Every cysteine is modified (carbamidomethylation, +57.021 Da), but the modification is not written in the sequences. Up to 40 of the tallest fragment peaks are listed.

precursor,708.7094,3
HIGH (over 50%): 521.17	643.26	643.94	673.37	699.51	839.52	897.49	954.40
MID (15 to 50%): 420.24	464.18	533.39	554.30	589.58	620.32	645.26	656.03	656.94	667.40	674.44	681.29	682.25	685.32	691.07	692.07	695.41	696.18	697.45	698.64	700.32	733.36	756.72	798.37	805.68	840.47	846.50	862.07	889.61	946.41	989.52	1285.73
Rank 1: SSVRPALQPEIDLEELEAK (prob. 0.90)
Elemental formula: C92H154N24O33
Monoisotopic mass: 2123.1110 Da
Bond coverage: 7 of 18
Neutral mass: 2123.106 Da
Residues whose order the peaks leave open: S1-Q8, P9-E10, D12-E14, E15-L16
Peak annotations:
- y5, 589.58
- y8, 946.41
- y11, 1285.73
- y11 2+, 643.26
- b8, 839.52
- b8 2+, 420.24
- b10 2+, 533.39
- b16 2+, 889.61
- b17 2+, 954.40
- b18 2+, 989.52
- b8 isotope, 840.47

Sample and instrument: The peptides come from proteins digested with trypsin. Precursors were fragmented using CID. Low-resolution MS/MS; allow 0.5 m/z on fragment masses.